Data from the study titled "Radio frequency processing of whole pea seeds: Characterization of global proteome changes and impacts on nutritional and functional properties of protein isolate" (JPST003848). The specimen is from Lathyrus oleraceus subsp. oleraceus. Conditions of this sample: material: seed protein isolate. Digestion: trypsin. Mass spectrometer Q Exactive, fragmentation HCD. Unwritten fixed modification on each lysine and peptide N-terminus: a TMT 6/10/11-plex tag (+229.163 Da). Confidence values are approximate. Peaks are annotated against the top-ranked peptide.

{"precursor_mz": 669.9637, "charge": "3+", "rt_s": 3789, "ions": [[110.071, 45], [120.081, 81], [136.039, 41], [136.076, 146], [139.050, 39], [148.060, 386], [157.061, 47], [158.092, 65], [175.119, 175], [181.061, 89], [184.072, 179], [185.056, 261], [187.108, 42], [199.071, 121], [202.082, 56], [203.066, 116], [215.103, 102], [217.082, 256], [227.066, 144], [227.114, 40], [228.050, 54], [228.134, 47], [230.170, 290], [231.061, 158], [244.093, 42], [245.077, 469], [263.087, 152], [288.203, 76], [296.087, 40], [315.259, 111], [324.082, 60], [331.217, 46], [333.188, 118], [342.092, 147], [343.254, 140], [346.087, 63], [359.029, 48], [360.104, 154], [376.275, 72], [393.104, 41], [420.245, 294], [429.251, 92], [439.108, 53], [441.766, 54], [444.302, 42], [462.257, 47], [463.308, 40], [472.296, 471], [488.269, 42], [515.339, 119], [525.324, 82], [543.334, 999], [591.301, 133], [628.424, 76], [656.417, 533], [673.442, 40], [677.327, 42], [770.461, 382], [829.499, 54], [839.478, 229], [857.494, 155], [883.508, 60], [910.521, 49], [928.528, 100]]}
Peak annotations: y1 at 148.060; y2 at 263.087; b1 at 343.254; b2 at 472.296; b3 at 543.334; b4 at 656.417; b5 at 770.461; b6 at 857.494; b7 at 928.528; y2-H2O at 245.077; y3-H2O at 360.104; b3-H2O at 525.324; b6-H2O at 839.478; b7-H2O at 910.521; a1 at 315.259; a2 at 444.302; a3 at 515.339; a4 at 628.424; a6 at 829.499; NS-H2O internal at 184.072; VD-CO internal at 187.108; NS internal at 202.082; DD-CO internal at 203.066; VD internal at 215.103; LN internal at 228.134; DD internal at 231.061; DDD internal at 346.087; intact tag at 230.170
Call: LEALNSAVDEDEDDDE (confident, 99%)
PTMs: only the fixed ones
Molecular formula: C78[13C]4H127N18[15N]O39
Theoretical neutral mass: 2006.8643 Da
Precursor mass error: +2.5 ppm
Backbone bonds with an ion: 9 of 15
Precursor neutral mass: 2006.869 Da
Order not shown by the fragments: V8-D14